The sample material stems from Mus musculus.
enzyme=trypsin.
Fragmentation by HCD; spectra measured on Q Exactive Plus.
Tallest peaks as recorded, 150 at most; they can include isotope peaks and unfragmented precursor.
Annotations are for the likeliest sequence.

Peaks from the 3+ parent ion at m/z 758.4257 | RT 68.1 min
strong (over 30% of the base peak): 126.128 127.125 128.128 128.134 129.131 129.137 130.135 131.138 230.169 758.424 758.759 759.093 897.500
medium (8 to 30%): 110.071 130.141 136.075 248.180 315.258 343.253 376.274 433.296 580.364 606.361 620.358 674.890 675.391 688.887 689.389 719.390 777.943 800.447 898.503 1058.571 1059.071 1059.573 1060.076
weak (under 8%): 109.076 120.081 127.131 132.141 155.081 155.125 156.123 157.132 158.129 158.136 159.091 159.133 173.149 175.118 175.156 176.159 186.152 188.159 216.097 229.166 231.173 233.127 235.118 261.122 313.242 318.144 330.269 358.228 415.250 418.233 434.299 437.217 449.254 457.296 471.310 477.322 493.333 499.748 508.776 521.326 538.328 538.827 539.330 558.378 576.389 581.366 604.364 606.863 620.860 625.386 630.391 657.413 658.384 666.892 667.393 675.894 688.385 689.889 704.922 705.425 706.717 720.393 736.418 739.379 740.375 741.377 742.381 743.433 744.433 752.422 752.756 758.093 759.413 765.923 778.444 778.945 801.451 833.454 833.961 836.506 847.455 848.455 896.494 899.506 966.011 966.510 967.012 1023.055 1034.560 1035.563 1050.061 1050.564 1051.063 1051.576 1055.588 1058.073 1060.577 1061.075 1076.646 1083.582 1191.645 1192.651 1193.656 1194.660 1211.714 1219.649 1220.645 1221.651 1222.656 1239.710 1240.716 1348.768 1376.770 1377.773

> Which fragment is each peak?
{"376.274": "y1 +K[TMT6plex]", "433.296": "y2 +G", "580.364": "y3 +F", "743.433": "y4 +Y", "800.447": "y5 +G", "897.500": "y6 +P", "449.254": "y6++", "1034.560": "y7 +H", "777.943": "y9++ +K[TMT6plex]Y", "966.011": "y12++ +NFD", "343.253": "b1 +[TMT6plex]-I", "457.296": "b2 +N", "604.364": "b3 +F", "719.390": "b4 +D", "1076.646": "b5 +K[TMT6plex]", "538.827": "b5++", "1239.710": "b6 +Y", "620.358": "b6++", "1376.770": "b7 +H", "688.887": "b7++", "765.923": "b9++ +PG", "847.455": "b10++ +Y", "315.258": "a1", "1211.714": "a6", "1348.768": "a7", "752.422": "prec-H2O+++", "752.756": "prec-NH3+++", "758.424": "prec+++", "155.081": "internal PG", "235.118": "internal HP", "318.144": "internal PGY", "493.333": "internal K[TMT6plex]Y-CO", "521.326": "internal K[TMT6plex]Y", "658.384": "internal K[TMT6plex]YH", "110.071": "immonium H", "120.081": "immonium F", "136.075": "immonium Y", "230.169": "intact tag", "126.128": "tag reporter", "127.125": "tag reporter", "127.131": "tag reporter", "128.128": "tag reporter", "128.134": "tag reporter", "129.131": "tag reporter", "129.137": "tag reporter", "130.135": "tag reporter", "130.141": "tag reporter", "131.138": "tag reporter", "132.141": "tag reporter 13C", "231.173": "intact tag 13C", "434.299": "y2 13C", "539.330": "b5++ 13C", "581.366": "y3 13C", "620.860": "b6++ 13C", "689.389": "b7++ 13C", "689.889": "b7++ 13C2", "720.393": "b4 13C", "744.433": "y4 13C", "758.759": "prec+++ 13C", "759.093": "prec+++ 13C2", "778.444": "y9++ 13C", "778.945": "y9++ 13C2", "801.451": "y5 13C", "898.503": "y6 13C", "899.506": "y6 13C2", "966.510": "y12++ 13C", "967.012": "y12++ 13C2", "1035.563": "y7 13C", "1240.716": "b6 13C", "1377.773": "b7 13C"}

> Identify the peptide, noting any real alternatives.
[TMT6plex]-INFDK[TMT6plex]YHPGYFGK[TMT6plex]
Probability: 99%